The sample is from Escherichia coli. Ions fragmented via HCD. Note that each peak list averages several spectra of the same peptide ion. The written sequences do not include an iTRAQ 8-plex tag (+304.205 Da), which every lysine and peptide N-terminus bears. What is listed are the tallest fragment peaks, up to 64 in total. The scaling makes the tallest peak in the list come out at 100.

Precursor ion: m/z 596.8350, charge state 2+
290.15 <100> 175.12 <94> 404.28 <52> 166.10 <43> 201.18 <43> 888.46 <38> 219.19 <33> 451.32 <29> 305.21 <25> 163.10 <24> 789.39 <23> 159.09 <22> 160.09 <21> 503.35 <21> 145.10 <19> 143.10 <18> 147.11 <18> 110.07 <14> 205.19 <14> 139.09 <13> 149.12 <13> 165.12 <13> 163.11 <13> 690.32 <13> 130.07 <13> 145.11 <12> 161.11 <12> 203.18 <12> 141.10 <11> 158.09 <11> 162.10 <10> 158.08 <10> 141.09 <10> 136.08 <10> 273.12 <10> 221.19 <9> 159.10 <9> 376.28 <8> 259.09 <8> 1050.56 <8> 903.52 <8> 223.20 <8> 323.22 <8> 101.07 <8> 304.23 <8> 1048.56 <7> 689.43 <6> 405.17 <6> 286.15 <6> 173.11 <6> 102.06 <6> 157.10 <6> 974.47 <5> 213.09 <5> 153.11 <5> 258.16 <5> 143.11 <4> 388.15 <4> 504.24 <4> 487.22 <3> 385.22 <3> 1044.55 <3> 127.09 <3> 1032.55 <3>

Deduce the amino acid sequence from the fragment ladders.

The neutral mass of the precursor (m/z 596.8350, 2+) is 1191.655 Da.

Reading the y ions from the C-terminus, with water plus a proton (19.018) as the start:
y1 175.12: +156.10 = R
y2 290.15: +115.03 = D
y3 405.17: +115.02 = D
y4 504.24: +99.07 = V
y5 690.32: +186.08 = W
y6 789.39: +99.07 = V
From: last y ion; to: whole peptide (MH+); difference: 403.27 = V with the terminal +304.21

b-ion ladder, read starting at the N-terminus, from a single proton (1.007):
b1 404.28: +403.27 = V with the terminal +304.21
b2 503.35: +99.07 = V
b3 689.43: +186.08 = W
b5 903.52: +214.09 = maybe D + V; order not shown
Whole peptide (MH+, less water) minus the last b ion: 271.13 = maybe D + R; order not shown

Record: peptide VVWVDDR, matched; mass 1191.655 Da, calculated.

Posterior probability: 0.99
Peak identities: 175.12 = y_1 | 290.15 = y_2 | 405.17 = y_3 | 504.24 = y_4 | 690.32 = y_5 | 789.39 = y_6 | 404.28 = b_1 | 503.35 = b_2 | 689.43 = b_3 | 903.52 = b_5 | 158.09 = y_1-NH3 | 273.12 = y_2-NH3 | 388.15 = y_3-NH3 | 487.22 = y_4-NH3 | 376.28 = a_1 | 385.22 = internal-VWV | 159.09 = immonium W | 305.21 = tag ion